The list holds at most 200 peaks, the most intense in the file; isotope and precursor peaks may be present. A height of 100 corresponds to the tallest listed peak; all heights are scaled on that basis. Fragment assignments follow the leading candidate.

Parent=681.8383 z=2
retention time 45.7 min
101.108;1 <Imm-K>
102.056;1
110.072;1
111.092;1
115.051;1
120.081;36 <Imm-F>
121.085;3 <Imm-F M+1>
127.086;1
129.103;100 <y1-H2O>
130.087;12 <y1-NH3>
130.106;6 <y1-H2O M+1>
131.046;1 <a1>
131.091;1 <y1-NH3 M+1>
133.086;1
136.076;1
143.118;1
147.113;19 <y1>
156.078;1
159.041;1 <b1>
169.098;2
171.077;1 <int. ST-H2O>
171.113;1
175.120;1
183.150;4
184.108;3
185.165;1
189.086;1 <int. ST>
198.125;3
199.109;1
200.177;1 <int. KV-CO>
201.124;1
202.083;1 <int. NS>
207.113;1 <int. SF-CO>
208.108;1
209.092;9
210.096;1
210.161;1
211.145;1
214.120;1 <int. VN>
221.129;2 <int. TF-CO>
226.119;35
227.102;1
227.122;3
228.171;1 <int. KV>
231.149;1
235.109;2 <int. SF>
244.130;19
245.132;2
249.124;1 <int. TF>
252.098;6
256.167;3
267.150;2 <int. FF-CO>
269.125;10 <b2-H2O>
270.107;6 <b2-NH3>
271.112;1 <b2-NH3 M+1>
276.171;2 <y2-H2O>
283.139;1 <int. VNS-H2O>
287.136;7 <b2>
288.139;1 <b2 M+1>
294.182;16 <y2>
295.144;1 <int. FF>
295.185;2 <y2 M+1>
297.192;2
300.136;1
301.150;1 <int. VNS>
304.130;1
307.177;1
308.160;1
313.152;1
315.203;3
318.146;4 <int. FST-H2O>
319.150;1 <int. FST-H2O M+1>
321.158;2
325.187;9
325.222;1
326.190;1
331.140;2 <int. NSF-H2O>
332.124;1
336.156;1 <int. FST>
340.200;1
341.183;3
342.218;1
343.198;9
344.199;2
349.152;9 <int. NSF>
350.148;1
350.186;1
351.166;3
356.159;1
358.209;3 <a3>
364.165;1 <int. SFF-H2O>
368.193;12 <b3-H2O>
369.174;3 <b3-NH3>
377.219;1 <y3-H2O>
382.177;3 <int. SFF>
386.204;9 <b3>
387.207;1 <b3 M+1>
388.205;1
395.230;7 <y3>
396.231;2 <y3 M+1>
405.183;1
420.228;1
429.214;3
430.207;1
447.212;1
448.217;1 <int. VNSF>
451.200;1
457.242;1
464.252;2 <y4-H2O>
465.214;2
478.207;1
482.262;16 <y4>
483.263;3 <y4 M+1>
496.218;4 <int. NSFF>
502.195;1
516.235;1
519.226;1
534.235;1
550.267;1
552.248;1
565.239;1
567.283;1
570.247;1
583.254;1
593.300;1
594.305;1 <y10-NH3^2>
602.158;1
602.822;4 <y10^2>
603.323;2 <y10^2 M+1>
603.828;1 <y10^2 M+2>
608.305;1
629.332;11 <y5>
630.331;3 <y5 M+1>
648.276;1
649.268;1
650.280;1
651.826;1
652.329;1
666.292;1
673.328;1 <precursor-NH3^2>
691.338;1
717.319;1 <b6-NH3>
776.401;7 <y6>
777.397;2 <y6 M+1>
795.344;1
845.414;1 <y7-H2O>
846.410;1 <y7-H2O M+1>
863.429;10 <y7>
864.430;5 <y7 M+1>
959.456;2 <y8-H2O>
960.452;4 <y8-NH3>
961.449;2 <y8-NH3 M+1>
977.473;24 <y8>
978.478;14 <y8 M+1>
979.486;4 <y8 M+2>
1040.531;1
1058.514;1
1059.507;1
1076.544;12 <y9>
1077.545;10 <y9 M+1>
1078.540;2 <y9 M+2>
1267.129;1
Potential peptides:
1. (carb)-DKVNSFFSTFK | confident
Modifications: carbamylation on the N-terminus
Molecular formula: C63H91N15O19
Calculated monoisotopic mass: 1361.6616 Da
Precursor error: +0.4 ppm
Share of listed intensity explained: 72%
Bonds covered: 10 of 10
From protein: Apolipoprotein A-IV (APOA4, P06727)
Position in protein: 349-359
Protein's organism: Homo sapiens
Measured neutral mass: 1361.662 Da

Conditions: Biological source: Homo sapiens. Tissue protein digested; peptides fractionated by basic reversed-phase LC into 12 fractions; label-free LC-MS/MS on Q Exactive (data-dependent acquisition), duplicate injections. Recorded for this sample: material: lung tissue; clinical group: adjacent non-tumor lung; method: label-free LC-MS/MS, Q Exactive, basic reversed-phase fractionation; fraction: bRPLC fraction 07. Digested with trypsin. The technique used to fragment the peptides was HCD.